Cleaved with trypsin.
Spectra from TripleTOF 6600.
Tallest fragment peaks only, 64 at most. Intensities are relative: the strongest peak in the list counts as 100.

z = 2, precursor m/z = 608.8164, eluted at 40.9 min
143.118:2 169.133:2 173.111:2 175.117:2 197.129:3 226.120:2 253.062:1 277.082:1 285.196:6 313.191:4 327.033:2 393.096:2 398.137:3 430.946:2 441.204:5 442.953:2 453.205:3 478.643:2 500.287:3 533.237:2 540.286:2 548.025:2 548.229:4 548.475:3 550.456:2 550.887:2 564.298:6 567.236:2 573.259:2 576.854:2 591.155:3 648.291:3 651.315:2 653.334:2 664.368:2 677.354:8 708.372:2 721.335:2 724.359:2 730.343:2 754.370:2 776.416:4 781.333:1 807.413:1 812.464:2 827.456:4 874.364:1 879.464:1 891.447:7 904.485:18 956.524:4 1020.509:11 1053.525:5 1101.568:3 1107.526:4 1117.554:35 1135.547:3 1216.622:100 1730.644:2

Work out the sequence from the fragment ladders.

Taking the precursor at m/z 608.8164 with its charge of 2+, we get a neutral mass of 1215.618 Da.

y ions read from the C-terminal end; the starting point is water plus a proton (19.018):
y1 175.117: +156.099 = R
y 677.354: +502.237 = a gap that this step does not resolve
y 891.447: +214.093 = a gap that may be D + V (this step gives no order)
y 1020.509: +129.062 = E
y 1117.554: +97.045 = P
Difference between MH+ and the last y ion: 99.07 = V

b-ion series, N-terminus onward, starting at 1.007 (a proton):
b2 197.129: +196.122 = a gap that may be P + V (this step gives no order)
b4 441.204: +244.075 = a gap that may be D + E, or M(+15.99) + P (this step gives no order)

Given the precursor mass, the b ion at 441.204 and the y ion at 891.447 break bonds that are 115.02 apart: D
Given the precursor mass, the b ion at 441.204 and the y ion at 677.354 break bonds that are 99.07 apart: V

These steps get as far as VPEDV[502.237 Da]R, leaving the gaps open.

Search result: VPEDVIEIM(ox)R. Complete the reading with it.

502.237 Da is IEIM(ox), whose residues add up to 502.246.
Calculated mass 1215.617 Da; observed 1215.618 Da.

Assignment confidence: 0.99
Annotated peaks: 169.133 (a2), 175.117 (y1), 197.129 (b2), 441.204 (b4), 677.354 (y5), 827.456 (y7-CH4SO), 891.447 (y7), 1020.509 (y8), 1117.554 (y9), 1216.622 (parent)